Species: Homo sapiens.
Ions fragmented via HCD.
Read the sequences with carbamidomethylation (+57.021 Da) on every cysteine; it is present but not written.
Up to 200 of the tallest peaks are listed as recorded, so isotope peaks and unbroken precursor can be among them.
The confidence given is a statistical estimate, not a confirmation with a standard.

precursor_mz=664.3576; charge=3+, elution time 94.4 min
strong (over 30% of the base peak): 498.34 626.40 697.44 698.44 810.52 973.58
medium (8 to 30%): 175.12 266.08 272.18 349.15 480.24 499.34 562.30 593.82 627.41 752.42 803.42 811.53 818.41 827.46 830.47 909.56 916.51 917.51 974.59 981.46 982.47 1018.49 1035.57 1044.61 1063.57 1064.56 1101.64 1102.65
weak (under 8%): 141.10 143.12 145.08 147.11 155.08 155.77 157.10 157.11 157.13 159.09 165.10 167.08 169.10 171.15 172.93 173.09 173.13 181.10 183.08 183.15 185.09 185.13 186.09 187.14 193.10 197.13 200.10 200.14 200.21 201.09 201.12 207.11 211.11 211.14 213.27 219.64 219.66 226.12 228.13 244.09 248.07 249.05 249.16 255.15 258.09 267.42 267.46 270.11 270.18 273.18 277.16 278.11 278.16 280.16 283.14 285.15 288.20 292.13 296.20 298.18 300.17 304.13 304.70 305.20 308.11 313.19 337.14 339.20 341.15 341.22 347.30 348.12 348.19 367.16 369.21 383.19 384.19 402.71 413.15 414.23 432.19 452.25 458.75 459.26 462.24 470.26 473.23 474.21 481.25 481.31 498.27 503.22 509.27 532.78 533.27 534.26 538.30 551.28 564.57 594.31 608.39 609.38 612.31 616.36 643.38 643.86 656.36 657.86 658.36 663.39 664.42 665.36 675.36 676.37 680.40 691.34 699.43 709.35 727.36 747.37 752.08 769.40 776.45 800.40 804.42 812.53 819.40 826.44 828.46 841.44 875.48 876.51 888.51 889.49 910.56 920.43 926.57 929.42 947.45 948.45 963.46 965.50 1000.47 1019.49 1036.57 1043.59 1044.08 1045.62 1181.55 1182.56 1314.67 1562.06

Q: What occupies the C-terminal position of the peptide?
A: Arginine (R)

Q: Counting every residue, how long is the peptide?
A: Residue count: 19.

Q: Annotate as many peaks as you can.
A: 141.10 [AP-CO internal], 157.10 [PS-CO internal], 157.11 [y1-H2O], 157.13 [LA-CO internal], 167.08 [PS-H2O internal], 169.10 [AP internal], 173.09 [a2], 173.13 [SL-CO internal], 175.12 [y1], 183.08 [b2-H2O], 183.15 [PL-CO internal], 185.09 [PS internal], 185.13 [LA internal], 200.10 [AQ internal], 201.09 [b2], 201.12 [SL internal], 211.14 [PL internal], 226.12 [QP internal], 249.16 [YL-CO internal], 277.16 [YL internal], 278.11 [GYG internal], 280.16 [PSL-H2O internal], 288.20 [y2], 292.13 [YGA internal], 298.18 [PSL internal], 313.19 [LAQ internal], 339.20 [QPL internal], 348.19 [AYL internal], 349.15 [GYGA internal], 367.16 [b4-H2O], 369.21 [APSL internal], 470.26 [PSLAT internal], 480.24 [b5-H2O], 481.25 [b5-H2O+i], 481.31 [y4-NH3], 498.34 [y4], 499.34 [y4+i], 551.28 [b6-H2O], 609.38 [y5-NH3], 626.40 [y5], 627.41 [y5+i], 680.40 [y6-NH3], 697.44 [y6], 698.44 [y6+i], 709.35 [b8-H2O], 727.36 [b8], 810.52 [y7], 811.53 [y7+i], 812.53 [y7+2i], 947.45 [b10], 948.45 [b10+i], 973.58 [y8], 974.59 [y8+i], 1000.47 [b11-H2O], 1018.49 [b11], 1019.49 [b11+i], 1044.61 [y9], 1045.62 [y9+i], 1101.64 [y10], 1102.65 [y10+i], 1181.55 [b12], 1182.56 [b12+i]

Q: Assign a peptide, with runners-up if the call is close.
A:
1. EAPSLATGYGAYLAQPLLR, 99%